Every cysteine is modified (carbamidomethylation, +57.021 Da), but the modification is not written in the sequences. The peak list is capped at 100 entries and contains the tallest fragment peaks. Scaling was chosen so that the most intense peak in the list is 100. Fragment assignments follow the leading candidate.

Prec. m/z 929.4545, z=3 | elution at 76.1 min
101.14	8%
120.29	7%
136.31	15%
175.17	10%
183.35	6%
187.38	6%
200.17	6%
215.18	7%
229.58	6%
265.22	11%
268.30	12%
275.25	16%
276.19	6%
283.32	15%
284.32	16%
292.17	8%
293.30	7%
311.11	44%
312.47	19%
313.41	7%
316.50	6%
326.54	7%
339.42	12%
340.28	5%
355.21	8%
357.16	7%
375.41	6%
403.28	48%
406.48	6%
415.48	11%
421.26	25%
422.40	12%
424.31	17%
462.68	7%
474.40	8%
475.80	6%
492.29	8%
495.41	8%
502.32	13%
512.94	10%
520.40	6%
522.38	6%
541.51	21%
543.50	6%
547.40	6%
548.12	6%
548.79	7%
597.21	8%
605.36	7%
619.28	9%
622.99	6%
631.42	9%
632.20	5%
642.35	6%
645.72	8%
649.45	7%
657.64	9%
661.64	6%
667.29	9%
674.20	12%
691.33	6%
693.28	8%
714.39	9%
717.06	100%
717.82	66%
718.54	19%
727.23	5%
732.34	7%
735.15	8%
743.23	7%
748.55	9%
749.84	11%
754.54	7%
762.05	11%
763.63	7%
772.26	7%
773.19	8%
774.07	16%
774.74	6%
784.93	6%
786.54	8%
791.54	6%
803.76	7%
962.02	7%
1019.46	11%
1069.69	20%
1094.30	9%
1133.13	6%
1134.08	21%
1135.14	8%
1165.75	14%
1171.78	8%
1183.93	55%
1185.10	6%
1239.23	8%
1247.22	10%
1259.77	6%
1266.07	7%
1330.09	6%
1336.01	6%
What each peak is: 175.17 y1 | 674.20 y5 | 495.41 y8++ | 748.55 y12++ | 1019.46 y17++ | 1069.69 y18++ | 1134.08 y19++ | 1183.93 y20++ | 421.26 b3 | 520.40 b4 | 649.45 b5 | 275.25 b2-H2O | 403.28 b3-H2O | 502.32 b4-H2O | 732.34 b6-H2O | 265.22 a2 | 136.31 Y immonium
Call: EYQVETIVDTLCTNMLSDKEQ[+0.9840]LR, 0.85 or another sequence or form, 0.15
Share of listed intensity explained: 25% | Bonds covered: 8 of 22 | Neutral mass: 2785.342 Da | Residues the ladder does not order: E1-Q3, I7-L11, C12-M15, L16-D18, K19-L22

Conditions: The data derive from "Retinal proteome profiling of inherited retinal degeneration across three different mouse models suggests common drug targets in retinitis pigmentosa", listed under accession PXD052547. The specimen is from Mus musculus. The study profiles the retinal proteome of three inherited retinal degeneration mouse models (rd10, RhoP23H/WT and Rpe65 knockout) against age- and sex-matched wild-type mice to find shared disease pathways and drug targets in retinitis pigmentosa. Cohorts were raised at two institutions and measured in three facilities with data-dependent or data-independent acquisition. The runs here are P23H heterozygous retinas from one data-dependent acquisition cohort. Conditions of this sample: material: retina; genotype: RhoP23H/WT heterozygous; health: retinitis pigmentosa model (autosomal dominant). The proteins were cleaved with trypsin. Instrument = Orbitrap Fusion Lumos; fragmentation = HCD. Fragment m/z values are accurate only to about 0.5.